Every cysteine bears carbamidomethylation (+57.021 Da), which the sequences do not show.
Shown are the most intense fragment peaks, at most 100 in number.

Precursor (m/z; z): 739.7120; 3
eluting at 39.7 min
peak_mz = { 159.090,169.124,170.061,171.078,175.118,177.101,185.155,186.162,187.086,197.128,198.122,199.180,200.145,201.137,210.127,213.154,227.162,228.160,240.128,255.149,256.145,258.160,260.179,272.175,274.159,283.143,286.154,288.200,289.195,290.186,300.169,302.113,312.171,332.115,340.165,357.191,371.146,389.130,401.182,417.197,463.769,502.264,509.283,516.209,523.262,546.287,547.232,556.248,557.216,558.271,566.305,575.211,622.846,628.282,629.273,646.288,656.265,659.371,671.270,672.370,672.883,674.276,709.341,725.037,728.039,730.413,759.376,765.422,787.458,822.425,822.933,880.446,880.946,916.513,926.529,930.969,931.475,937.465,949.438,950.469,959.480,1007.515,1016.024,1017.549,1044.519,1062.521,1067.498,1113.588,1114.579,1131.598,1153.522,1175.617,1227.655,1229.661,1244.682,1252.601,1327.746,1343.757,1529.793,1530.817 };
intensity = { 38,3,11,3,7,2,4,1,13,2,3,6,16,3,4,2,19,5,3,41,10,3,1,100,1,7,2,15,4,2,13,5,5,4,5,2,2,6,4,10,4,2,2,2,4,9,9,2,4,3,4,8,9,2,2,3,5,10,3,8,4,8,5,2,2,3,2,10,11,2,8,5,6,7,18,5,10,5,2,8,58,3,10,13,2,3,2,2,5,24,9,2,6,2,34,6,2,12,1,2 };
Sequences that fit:
#1 WIGTDDWVLNTEKLEELR | very high, 99%
PTMs: none
Monoisotopic mass: 2216.1113 Da
Explained intensity: 59%
Cleavages seen: 16 of 17
Neutral mass: 2216.114 Da
Labelled peaks: [(159.09, "imm. W"), (175.12, "y1"), (258.16, "internal-WV-CO"), (272.18, "a2"), (286.15, "internal-WV"), (288.20, "y2"), (300.17, "b2"), (302.11, "internal-DW"), (357.19, "b3"), (389.13, "internal-GTDD"), (401.18, "internal-DWV"), (509.28, "y8^2"), (516.21, "internal-DDWV"), (546.29, "y4"), (566.31, "y9^2"), (622.85, "y10^2"), (659.37, "y5"), (672.37, "y11^2"), (765.42, "y12^2"), (787.46, "y6"), (822.93, "y13^2"), (880.45, "y14^2"), (880.95, "y14^2 13C"), (916.51, "y7"), (930.97, "y15^2"), (931.48, "y15^2 13C"), (950.47, "y16-H2O^2"), (959.48, "y16^2"), (1007.52, "y17-NH3^2"), (1016.02, "y17^2"), (1017.55, "y8"), (1113.59, "y9-H2O"), (1114.58, "y9-NH3"), (1131.60, "y9"), (1227.66, "y10-NH3"), (1244.68, "y10"), (1343.76, "y11")]

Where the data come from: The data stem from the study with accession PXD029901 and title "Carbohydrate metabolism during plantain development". In terms of species, the sample is from Musa AAB Group. Conditions of this sample: material: fruit pulp; extract: phenol extraction, ammonium acetate precipitation, tryptic digest. Proteolytic enzyme: trypsin. Instrument | Q Exactive.